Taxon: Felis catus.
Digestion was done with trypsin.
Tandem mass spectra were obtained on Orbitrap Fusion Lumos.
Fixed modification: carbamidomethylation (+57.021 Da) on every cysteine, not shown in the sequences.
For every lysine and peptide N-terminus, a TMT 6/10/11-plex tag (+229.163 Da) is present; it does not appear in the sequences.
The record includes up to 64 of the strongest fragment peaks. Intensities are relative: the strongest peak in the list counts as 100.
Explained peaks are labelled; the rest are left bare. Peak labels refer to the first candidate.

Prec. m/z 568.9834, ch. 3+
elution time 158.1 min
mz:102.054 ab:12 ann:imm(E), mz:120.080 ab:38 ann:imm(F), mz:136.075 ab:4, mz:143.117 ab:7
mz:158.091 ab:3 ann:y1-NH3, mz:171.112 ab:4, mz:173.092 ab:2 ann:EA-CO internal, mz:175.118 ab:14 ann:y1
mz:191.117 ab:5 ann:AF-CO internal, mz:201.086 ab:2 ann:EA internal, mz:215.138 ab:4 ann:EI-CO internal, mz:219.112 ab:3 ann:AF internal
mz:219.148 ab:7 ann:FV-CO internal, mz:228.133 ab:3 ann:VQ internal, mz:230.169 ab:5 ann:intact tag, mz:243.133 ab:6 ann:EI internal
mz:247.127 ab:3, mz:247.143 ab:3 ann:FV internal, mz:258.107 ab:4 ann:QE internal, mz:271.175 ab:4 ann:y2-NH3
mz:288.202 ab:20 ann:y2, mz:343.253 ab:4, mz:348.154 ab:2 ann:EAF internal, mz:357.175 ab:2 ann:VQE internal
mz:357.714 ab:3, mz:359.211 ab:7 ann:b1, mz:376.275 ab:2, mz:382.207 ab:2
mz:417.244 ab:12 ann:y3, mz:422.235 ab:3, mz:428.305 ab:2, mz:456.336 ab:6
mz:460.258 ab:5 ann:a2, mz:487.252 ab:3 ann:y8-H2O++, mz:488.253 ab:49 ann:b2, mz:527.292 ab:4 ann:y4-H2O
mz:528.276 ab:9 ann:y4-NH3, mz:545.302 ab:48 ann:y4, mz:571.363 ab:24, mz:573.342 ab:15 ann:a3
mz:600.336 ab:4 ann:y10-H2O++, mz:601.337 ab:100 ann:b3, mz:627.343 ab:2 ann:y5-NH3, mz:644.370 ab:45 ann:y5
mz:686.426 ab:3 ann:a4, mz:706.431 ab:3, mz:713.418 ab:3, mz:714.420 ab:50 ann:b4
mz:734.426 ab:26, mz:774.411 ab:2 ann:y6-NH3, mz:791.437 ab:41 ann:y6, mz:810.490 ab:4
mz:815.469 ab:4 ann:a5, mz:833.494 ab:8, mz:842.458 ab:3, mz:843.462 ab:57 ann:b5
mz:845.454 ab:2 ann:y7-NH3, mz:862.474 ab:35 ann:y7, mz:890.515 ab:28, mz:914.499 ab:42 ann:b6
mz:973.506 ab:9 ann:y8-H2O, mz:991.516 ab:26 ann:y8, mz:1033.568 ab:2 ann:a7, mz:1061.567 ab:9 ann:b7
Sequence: EEIIEAFVQELR
ID confidence: 99%
Precursor error: -0.8 ppm; Share of listed intensity explained: 84%; Bond coverage: 11 of 11; Taxon: Felis catus; Stretches of unproven order: none